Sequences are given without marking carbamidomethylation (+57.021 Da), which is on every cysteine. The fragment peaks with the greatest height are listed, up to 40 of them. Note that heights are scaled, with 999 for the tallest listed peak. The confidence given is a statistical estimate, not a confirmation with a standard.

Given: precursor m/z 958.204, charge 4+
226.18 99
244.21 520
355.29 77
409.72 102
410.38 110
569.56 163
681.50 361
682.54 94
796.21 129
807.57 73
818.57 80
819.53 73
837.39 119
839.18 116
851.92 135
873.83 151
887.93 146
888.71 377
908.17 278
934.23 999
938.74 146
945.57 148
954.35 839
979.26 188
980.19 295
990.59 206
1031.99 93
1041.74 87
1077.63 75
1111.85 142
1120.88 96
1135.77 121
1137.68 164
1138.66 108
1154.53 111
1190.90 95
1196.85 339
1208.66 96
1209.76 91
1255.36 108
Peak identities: 226.18 (y2-H2O); 244.21 (y2); 355.29 (y3-NH3); 409.72 (b7++ or y7++); 569.56 (y10++); 681.50 (y6); 682.54 (y6 isotope); 796.21 (y15++); 818.57 (y7); 887.93 (y17++); 979.26 (b19-H3PO4++); 990.59 (y9); 1137.68 (y10); 1138.66 (y10 isotope); 1208.66 (y11); 1209.76 (y11 isotope)
Peptide matches:
- S(+79.97)PQNSHSHSTPSSSVRPNSPSPTALAFGDHPIVQPK via the M+1 peak: doubtful
- SPQNSHSHST(+79.97)PSSSVRPNSPSPTALAFGDHPIVQPK via the M+1 peak: doubtful
- SPQNSHSHSTPSSSVRPNS(+79.97)PSPTALAFGDHPIVQPK via the M+1 peak: doubtful
- SPQNSHSHS(+79.97)TPSSSVRPNSPSPTALAFGDHPIVQPK via the M+1 peak: doubtful
The doubt is over which residue is modified.

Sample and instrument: The biological material was derived from Homo sapiens. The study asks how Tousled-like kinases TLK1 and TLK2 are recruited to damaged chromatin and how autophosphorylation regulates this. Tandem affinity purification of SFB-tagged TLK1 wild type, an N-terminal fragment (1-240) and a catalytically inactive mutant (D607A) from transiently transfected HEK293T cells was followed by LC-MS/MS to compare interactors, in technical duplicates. Experimental condition: strain: HEK293T; material: cells; treatment: tandem affinity purification with SFB-TLK1 bait; extract: streptavidin and S-protein affinity purified complexes. Digested with trypsin. Instrument for these spectra: Orbitrap Fusion Lumos. The fragment scans are low resolution (about ±0.5 m/z).